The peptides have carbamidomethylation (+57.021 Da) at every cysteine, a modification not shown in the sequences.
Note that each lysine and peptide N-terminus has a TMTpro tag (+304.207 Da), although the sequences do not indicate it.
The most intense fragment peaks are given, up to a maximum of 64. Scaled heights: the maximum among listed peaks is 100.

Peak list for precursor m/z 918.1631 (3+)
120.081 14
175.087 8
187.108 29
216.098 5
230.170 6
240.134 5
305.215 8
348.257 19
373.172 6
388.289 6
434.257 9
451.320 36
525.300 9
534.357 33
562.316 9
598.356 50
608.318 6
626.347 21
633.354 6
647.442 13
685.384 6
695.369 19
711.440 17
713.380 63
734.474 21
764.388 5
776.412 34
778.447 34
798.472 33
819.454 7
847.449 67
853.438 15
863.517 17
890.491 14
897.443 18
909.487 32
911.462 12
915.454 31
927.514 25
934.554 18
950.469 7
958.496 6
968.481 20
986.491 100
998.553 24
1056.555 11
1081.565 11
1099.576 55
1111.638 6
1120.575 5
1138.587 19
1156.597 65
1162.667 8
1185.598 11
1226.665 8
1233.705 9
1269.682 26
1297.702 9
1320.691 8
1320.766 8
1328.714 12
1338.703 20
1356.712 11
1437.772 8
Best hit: GYTSW(ox)AIGLSVADLAESIM(ox)K
Est. probability: 0.90
Modifications: oxidation on W5 and oxidation on M19
Precursor error: +0.9 ppm
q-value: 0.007
Peak labels:
120.081 14 unassigned
175.087 8 unassigned
187.108 29 int(SV)
216.098 5 unassigned
230.170 6 unassigned
240.134 5 unassigned
305.215 8 tag ion
348.257 19 unassigned
373.172 6 int(SVAD)
388.289 6 unassigned
434.257 9 unassigned
451.320 36 y1
525.300 9 b2
534.357 33 y2-CH4SO
562.316 9 unassigned
598.356 50 y2
608.318 6 unassigned
626.347 21 b3
633.354 6 unassigned
647.442 13 y3-CH4SO
685.384 6 a4
695.369 19 b4-H2O
711.440 17 y3
713.380 63 b4
734.474 21 y4-CH4SO
764.388 5 unassigned
776.412 34 unassigned
778.447 34 unassigned
798.472 33 y4
819.454 7 unassigned
847.449 67 unassigned
853.438 15 unassigned
863.517 17 y5-CH4SO
890.491 14 unassigned
897.443 18 b5-H2O
909.487 32 unassigned
911.462 12 unassigned
915.454 31 b5
927.514 25 y5
934.554 18 y6-CH4SO
950.469 7 unassigned
958.496 6 a6
968.481 20 b6-H2O
986.491 100 b6
998.553 24 y6
1056.555 11 unassigned
1081.565 11 b7-H2O
1099.576 55 b7
1111.638 6 y7
1120.575 5 unassigned
1138.587 19 b8-H2O
1156.597 65 b8
1162.667 8 y8-CH4SO
1185.598 11 unassigned
1226.665 8 y8
1233.705 9 y9-CH4SO
1269.682 26 b9
1297.702 9 y9
1320.691 8 unassigned
1320.766 8 unassigned
1328.714 12 a10
1338.703 20 b10-H2O
1356.712 11 b10
1437.772 8 b11-H2O

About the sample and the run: Origin (species): Rattus norvegicus. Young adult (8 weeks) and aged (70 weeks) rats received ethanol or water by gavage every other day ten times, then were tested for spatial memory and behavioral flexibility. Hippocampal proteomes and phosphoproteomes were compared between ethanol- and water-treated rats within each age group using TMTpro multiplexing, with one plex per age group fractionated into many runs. Sample conditions: material: hippocampus; time: young adult (8 weeks old at start); tmt mix: ethanol gavage and water gavage rats; fraction: 11. Proteins were proteolysed with trypsin. These spectra were measured on Q Exactive HF.